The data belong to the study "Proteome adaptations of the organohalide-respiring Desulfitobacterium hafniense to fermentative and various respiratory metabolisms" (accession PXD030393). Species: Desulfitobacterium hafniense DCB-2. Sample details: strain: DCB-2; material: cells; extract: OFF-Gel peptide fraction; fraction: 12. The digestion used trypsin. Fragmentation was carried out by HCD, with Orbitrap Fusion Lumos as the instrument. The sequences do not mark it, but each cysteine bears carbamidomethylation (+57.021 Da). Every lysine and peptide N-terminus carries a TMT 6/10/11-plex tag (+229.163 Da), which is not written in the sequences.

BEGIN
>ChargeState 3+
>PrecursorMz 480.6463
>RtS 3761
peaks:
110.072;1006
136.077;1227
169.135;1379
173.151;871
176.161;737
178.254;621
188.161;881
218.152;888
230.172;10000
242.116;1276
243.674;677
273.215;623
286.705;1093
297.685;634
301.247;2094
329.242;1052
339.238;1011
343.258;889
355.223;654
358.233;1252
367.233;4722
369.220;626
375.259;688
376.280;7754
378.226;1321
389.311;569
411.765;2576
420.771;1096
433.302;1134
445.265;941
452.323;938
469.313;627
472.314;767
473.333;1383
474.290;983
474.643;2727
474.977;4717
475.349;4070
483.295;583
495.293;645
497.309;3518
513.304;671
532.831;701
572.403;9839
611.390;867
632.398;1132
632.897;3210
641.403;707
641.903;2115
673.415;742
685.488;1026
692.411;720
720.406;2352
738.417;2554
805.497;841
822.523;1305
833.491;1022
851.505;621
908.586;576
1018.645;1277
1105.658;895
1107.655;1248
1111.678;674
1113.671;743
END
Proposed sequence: QRP[Oxidation]QLPVK, probability 0.70
Neutral mass: 1438.917 Da
Fragment annotation:
230.172  cleaved tag
572.403  y3
376.280  y1
474.977  parent-H2O^3+ 13C
475.349  y2
497.309  b2-NH3
474.643  parent-H2O^3+
738.417  b4-NH3
378.226  b4^2+
358.233  b1
286.705  y3^2+
685.488  y4
474.290  b6-H2O^2+
532.831  b7^2+
369.220  b4-H2O^2+
851.505  b5-NH3
483.295  b6^2+